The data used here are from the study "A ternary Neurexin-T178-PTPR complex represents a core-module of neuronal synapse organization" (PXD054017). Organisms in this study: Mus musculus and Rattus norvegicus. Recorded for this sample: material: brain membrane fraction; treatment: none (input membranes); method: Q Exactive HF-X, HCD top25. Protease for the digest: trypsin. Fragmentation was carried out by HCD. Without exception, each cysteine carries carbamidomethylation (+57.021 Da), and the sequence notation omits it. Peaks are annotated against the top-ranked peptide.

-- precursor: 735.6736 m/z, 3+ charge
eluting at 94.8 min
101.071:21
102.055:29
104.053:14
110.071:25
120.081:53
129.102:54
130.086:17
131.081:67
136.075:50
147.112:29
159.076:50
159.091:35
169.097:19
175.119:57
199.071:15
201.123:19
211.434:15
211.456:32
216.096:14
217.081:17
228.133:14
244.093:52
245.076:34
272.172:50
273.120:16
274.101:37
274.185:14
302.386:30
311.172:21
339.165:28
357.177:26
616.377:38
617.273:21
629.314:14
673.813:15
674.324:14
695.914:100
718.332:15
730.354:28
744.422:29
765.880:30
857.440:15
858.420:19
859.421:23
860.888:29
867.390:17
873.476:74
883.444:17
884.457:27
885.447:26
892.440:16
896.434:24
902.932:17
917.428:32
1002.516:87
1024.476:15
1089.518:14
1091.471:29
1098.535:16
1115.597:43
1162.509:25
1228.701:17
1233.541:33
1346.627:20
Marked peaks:
175.12 y1
274.19 y2
867.39 y7
1091.47 y9
1162.51 y10
1233.54 y11
617.27 y11²⁺
1346.63 y12
673.81 y12²⁺
730.35 y13²⁺
765.88 y14²⁺
858.42 y16²⁺
159.08 b2
274.10 b3
131.08 a2
273.12 int(SGQ)
101.07 immonium Q
102.06 immonium E
110.07 immonium H
136.08 immonium Y
674.32 y12²⁺ 13C
Match: SADESGQALLAASHYAS[Formyl]DEVR (75%) / SADESGQALLAAS[Formyl]HYASDEVR (5%) / other (20%)
Protein: Spectrin alpha chain, non-erythrocytic 1 (Sptan1, P16546)